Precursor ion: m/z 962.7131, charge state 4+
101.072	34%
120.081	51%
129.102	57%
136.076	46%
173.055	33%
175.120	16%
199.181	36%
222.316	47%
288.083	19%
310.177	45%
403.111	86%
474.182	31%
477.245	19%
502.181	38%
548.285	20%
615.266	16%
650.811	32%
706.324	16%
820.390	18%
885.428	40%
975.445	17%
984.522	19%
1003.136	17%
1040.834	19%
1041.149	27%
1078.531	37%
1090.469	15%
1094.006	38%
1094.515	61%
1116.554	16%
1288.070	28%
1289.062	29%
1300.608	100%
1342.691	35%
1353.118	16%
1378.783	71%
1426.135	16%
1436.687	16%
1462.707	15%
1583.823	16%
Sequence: DGDDVIIIGVFKGESDPAYQQYQDAANNLREDYK via the M+1 peak
Assignment confidence: good, 90%
Could also be: none in contention
Mods: none; Formula: C168H252N44O60; Monoisotopic mass: 3845.8020 Da; Matched intensity: 46%; Bond coverage: 9 of 33; Precursor neutral mass: 3846.823 Da (M+1 peak); Order taken from the database: D1-G2, I7-K12, G13-D16, P17-Y22, Q23-D32, Y33-K34
Annotated peaks: 101.072 = imm Q, 120.081 = imm F, 129.102 = y1-H2O, 136.076 = imm Y, 173.055 = b2, 288.083 = b3, 310.177 = y2, 403.111 = b4, 474.182 = a5, 502.181 = b5, 615.266 = b6, 1094.006 = y18^2+, 1094.515 = y18^2+ iso1, 1288.070 = y22^2+, 1436.687 = y12

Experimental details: Organism of origin: Homo sapiens. Experimental condition: material: liver tissue; method: LC-MS/MS, Q Exactive HF. The proteins were cleaved with trypsin. Fragmentation | HCD.